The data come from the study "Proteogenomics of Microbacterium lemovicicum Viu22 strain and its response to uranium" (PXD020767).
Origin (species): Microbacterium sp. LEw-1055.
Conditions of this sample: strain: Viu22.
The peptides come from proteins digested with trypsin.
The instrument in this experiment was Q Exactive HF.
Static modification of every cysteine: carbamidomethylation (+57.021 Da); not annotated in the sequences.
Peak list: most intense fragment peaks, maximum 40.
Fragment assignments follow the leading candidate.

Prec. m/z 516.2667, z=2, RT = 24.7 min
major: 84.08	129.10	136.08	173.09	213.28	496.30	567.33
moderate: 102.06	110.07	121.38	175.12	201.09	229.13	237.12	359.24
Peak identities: 175.12 = y1 +R | 359.24 = y3 +IA | 496.30 = y4 +H | 567.33 = y5 +A | 201.09 = b2 +EA | 229.13 = y2-NH3 | 102.06 = a1 | 173.09 = a2 | 110.07 = imm(H) | 136.08 = imm(Y)
Top candidate: EAYTAHIAR (0.99)
PTMs: none
Formula: C45H70N14O14
Theoretical neutral mass: 1030.5196 Da
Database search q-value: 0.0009
Measured neutral mass: 1030.519 Da
Order taken from the database: E1-A2, Y3-T4, I7-A8